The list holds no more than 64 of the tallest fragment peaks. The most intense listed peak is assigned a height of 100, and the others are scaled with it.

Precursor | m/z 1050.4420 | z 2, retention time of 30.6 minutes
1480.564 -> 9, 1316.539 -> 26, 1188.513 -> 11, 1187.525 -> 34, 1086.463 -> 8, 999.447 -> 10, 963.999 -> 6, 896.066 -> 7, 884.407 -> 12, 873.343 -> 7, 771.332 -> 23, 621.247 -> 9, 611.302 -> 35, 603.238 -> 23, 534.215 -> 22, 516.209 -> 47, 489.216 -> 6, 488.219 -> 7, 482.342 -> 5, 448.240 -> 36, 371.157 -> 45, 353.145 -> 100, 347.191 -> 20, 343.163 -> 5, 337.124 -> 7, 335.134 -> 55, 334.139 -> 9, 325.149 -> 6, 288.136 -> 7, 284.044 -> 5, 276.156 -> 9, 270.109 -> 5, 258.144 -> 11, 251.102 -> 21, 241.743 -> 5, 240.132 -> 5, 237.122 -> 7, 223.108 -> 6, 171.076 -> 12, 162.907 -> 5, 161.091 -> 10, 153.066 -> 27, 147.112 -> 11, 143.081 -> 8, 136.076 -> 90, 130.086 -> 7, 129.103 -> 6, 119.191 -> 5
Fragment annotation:
ion	m/z
y1-H2O+	129.103
y1-NH3+	130.086
Y immonium	136.076
y1+	147.112
internal-YS-CO	223.108
internal-YS	251.102
y2-H2O+	258.144
b3+	270.109
y2+	276.156
a4+	343.163
y3+	347.191
b4-H2O+	353.145
b4+	371.157
y4+	448.240
b5-H2O+	516.209
b5+	534.215
b6-H2O+	603.238
y5+	611.302
b6+	621.247
y6+	771.332
y7+	884.407
y8+	999.447
y9+	1086.463
y10+	1187.525
Match: (pyro)-QASTYSYETSDLC(cam)YTAEK [very strong, 99%]
Calculated mass: 2098.8677 Da
Intensity explained: 70%
Measured neutral mass: 2098.869 Da
Stretches of unproven order: Q1-S3, Y7-E8

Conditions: Source organism: Homo sapiens. Experimental condition: run type: fraction series; material: post-mortem brain tissue; clinical group: dementia; fraction: ERLIC fraction 15. Frag. method: HCD.